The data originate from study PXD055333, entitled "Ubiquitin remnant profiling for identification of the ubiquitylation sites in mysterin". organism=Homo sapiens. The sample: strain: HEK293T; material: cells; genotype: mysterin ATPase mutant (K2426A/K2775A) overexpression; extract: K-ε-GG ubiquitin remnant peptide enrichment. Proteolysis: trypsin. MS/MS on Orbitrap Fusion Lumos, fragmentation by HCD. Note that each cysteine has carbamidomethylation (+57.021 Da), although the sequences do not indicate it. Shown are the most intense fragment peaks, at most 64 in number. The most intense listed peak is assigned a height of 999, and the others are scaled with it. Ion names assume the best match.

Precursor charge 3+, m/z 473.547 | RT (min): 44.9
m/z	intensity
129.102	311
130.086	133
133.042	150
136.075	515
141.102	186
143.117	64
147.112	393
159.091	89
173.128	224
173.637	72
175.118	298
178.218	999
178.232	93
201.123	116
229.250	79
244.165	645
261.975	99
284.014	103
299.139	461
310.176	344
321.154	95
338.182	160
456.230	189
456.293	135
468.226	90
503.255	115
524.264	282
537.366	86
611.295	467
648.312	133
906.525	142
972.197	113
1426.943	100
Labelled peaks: 136.075 is imm. Y; 611.295 is y(4); 175.118 is y(1); 524.264 is y(3); 338.182 is y(2); 133.042 is imm. C(cam); 648.312 is b(5); 321.154 is y(2)-NH3; 468.226 is b(4)-NH3; 159.091 is imm. W
What it could be: {"QK(gg)GGYCSWYR": "99%"}
Bonds covered: 5 of 9
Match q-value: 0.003
Organism: Homo sapiens